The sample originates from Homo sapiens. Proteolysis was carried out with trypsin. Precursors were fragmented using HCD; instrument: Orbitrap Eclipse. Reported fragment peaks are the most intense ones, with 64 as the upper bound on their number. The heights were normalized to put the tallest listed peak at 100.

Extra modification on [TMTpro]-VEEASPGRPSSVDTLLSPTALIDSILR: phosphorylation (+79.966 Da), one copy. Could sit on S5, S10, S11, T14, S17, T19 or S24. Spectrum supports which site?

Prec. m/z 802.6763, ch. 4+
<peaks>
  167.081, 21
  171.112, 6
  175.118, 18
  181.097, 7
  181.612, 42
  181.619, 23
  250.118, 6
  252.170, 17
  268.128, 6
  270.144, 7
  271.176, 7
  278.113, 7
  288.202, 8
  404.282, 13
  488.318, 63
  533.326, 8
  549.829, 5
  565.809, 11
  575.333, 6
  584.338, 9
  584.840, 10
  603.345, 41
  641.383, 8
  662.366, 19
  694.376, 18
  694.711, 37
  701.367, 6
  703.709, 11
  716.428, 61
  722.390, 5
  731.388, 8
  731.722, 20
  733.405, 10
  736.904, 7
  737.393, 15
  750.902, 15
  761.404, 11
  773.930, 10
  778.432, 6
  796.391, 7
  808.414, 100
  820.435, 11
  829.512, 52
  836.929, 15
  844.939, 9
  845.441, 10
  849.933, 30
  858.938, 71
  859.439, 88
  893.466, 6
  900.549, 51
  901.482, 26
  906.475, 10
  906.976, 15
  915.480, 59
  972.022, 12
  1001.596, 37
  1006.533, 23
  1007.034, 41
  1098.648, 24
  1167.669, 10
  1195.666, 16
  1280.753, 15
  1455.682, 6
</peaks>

The location is S17: [TMTpro]-VEEASPGRPSSVDTLLS[Phospho]PTALIDSILR. y10 2+ at 549.829, y9 at 1001.596 and y10 at 1098.648: consistent with S17, not with T19. The modification must be on S17, not on T14, to fit b14 2+ at 858.938, b15 2+ at 915.480 and b16 2+ at 972.022. It is S17, and not S11, that fits b13 2+ at 808.414, b14 2+ at 858.938 and b15 2+ at 915.480.

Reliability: 99%
Marked peaks: 175.118 y1, 288.202 y2, 488.318 y4, 603.345 y5, 716.428 y6, 829.512 y7, 900.549 y8, 1001.596 y9, 1098.648 y10, 549.829 y10 2+, 404.282 b1, 533.326 b2, 662.366 b3, 733.405 b4, 820.435 b5, 565.809 b8 2+, 701.367 b11 2+, 750.902 b12 2+, 808.414 b13 2+, 858.938 b14 2+, 915.480 b15 2+, 972.022 b16 2+, 271.176 y2-NH3, 1167.669 y11-H3PO4, 584.338 y11-H3PO4 2+, 1280.753 y12-H3PO4, 845.441 y15-H2O 2+, 849.933 b14-H2O 2+, 906.475 b15-H2O 2+, 1006.533 b17-H3PO4 2+, 270.144 PTA internal, 584.840 y11-H3PO4 2+ isotope, 859.439 b14 2+ isotope, 906.976 b15-H2O 2+ isotope, 1007.034 b17-H3PO4 2+ isotope